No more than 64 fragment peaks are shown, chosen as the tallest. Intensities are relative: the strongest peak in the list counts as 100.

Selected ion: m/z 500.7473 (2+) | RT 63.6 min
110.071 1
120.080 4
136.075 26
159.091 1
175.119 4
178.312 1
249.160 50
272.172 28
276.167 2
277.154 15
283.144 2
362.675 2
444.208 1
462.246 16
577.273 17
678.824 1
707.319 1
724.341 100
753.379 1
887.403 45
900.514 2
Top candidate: IYFDWTR
Reliability: almost certain
Modifications: none; Mass error: -1.4 ppm; Matched intensity: 89%; Protein: BY PROTMAP: gi|342321647|gb|EGU13579.1| Lipolytic enzyme, G-D-S-L family [Rhodotorula glutinis ATCC 204091] (FGENESH: predicted gene_3.671, A0A0K3C9E7); Position in protein: 229-235; Taxon: Rhodotorula toruloides; Order not fixed by the main ion series: none
Explained peaks: {"120.080": "imm. F", "136.075": "imm. Y", "159.091": "imm. W", "175.119": "y1+", "249.160": "a2+", "276.167": "y2+", "277.154": "b2+", "362.675": "y5++", "444.208": "y6++", "462.246": "y3+", "577.273": "y4+", "707.319": "b5-H2O+", "724.341": "y5+", "887.403": "y6+"}

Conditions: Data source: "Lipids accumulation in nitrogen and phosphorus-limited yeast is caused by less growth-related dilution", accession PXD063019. The study's record names Yarrowia lipolytica and Rhodotorula toruloides. Sample details: strain: IFO0880; material: cells; method: label-free data-dependent acquisition, Orbitrap Fusion Lumos. The digest was prepared with trypsin. Peptides were fragmented with HCD.